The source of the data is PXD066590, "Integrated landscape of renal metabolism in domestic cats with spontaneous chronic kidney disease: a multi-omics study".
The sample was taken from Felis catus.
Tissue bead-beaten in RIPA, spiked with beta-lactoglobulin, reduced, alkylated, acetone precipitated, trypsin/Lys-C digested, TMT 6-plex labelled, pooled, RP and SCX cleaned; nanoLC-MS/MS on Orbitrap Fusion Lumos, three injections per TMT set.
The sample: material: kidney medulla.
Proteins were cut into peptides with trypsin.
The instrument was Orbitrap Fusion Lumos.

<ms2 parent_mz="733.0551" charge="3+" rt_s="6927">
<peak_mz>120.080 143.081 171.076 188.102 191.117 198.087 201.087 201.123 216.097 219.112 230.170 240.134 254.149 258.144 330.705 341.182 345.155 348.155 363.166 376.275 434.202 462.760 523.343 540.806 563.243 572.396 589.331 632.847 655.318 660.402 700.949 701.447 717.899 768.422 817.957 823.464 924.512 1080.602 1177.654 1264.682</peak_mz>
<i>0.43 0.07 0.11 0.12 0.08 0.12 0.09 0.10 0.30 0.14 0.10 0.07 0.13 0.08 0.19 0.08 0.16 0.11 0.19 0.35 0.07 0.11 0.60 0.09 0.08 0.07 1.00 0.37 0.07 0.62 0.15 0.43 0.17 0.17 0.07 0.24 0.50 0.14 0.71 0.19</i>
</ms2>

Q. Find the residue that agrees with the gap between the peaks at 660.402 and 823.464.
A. Between the peaks lies a gap of 163.062, matching tyrosine (Y), for which the residue mass is 163.063.

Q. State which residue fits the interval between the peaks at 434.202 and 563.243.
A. For a gap of 129.041, the match is glutamate (E), with residue mass 129.043.

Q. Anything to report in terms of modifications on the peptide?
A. Yes, specifically a TMT 6/10/11-plex tag on K18.

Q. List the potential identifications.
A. NTFAEVTGLSPGVTYHFK(tmt)
Est. probability: 99%

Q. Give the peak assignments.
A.
  589.331 y8(2+)
  1177.654 y8
  660.402 y3
  523.343 y2
  924.512 y5
  120.080 imm(F)
  632.847 y9(2+)
  376.275 y1
  216.097 b2
  823.464 y4
  330.705 y3(2+)
  1264.682 y9
  363.166 b3
  717.899 y11(2+)
  768.422 y12(2+)
  345.155 b3-H2O
  219.112 internal FA
  1080.602 y7
  254.149 internal PGV
  188.102 a2
  198.087 b2-H2O
  348.155 internal FAE
  462.760 y5(2+)
  201.123 internal VT
  230.170 cleaved tag
  201.087 internal AE
  540.806 y7(2+)
  191.117 internal FA-CO
  258.144 internal VTG
  341.182 internal SPGV
  563.243 b5
  817.957 y13(2+)
  434.202 b4
  240.134 internal VTG-H2O
  655.318 internal PGVTYH